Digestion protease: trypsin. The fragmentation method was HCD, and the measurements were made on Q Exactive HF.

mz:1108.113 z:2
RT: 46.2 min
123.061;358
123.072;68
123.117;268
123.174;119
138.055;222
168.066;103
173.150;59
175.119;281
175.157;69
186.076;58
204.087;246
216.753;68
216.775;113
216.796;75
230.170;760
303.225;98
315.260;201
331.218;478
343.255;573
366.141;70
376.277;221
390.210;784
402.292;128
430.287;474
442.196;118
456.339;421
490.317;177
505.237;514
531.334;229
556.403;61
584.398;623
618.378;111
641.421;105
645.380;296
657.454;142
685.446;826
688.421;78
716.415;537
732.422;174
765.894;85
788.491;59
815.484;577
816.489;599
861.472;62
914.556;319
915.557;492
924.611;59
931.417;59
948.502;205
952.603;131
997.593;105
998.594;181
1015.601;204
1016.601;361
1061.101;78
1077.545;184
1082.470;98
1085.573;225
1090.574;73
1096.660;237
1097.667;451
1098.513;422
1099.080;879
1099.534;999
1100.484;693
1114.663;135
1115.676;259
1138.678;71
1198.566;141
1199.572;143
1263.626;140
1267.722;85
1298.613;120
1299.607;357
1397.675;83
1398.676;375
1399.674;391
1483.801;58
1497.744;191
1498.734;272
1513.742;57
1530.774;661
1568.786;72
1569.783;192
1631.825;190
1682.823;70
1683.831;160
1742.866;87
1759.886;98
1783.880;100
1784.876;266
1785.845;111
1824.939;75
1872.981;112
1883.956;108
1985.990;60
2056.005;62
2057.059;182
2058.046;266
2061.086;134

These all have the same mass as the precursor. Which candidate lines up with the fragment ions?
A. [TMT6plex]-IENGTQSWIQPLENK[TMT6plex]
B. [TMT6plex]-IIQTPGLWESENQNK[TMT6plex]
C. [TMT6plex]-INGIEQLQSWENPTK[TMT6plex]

The answer is B. For the b and y ions, the match counts are 5 for A, 21 for B and 6 for C.

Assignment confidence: 99%
Fragment annotation: whole tag 230.17, a1 315.26, b1 343.26, y1 376.28, b2 456.34, y2 490.32, a3 556.40, b3 584.40, y3 618.38, a4 657.45, b4 685.45, y4 732.42, y11²⁺ 765.89, y5 861.47, a7 924.61, y6 948.50, b7 952.60, y7 1077.55, b8 1138.68, y8 1263.63, b9 1267.72, b11 1483.80, y11-NH3 1513.74, y11 1530.77, y12 1631.83, y13-NH3 1742.87, y13 1759.89, y14 1872.98